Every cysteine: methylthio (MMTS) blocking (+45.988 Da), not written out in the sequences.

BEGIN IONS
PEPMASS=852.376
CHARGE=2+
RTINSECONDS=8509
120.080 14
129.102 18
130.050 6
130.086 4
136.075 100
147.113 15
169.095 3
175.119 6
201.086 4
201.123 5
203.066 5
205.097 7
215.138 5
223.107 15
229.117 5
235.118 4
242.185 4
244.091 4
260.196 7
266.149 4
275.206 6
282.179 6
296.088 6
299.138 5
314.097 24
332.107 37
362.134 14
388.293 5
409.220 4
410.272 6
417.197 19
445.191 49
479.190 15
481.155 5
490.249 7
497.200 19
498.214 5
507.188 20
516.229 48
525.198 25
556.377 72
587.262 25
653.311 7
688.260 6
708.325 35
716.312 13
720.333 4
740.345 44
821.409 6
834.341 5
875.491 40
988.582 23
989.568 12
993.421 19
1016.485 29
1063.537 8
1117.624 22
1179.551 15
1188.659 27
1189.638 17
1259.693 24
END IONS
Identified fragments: y1-H2O+ (129.102); y1-NH3+ (130.086); imm Y (136.075); y1+ (147.113); y2-H2O+ (242.185); y2+ (260.196); b3+ (362.134); int. SYDD (481.155); y4+ (490.249); a4+ (497.200); b4-H2O+ (507.188); b4+ (525.198); y5+ (653.311); b5+ (688.260); y6+ (740.345); y8+ (1016.485); y9+ (1179.551)
ID: [-17.0265]-QYSYYYISYDDLK
Estimated confidence: 0.99
PTMs: cyclisation to pyroglutamate on the N-terminus
Elemental formula: C82H106N14O26
Monoisotopic mass: 1702.7403 Da
Intensity explained: 33%
Backbone bonds with an ion: 8 of 12
Protein: Vacuolar transporter chaperone complex subunit 4 (VTC4, P47075)
Protein positions: 14-26
Measured neutral mass: 1702.737 Da
Order not fixed by the main ion series: Q1-S3, Y6-I7

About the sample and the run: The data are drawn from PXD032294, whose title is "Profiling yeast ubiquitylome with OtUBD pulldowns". Sample: Saccharomyces cerevisiae. Conditions of this sample: material: whole cell lysate, affinity pulldown eluate; medium: YPD; time: mid-exponential phase. Digestion of the proteins employed trypsin. MS used: Q Exactive.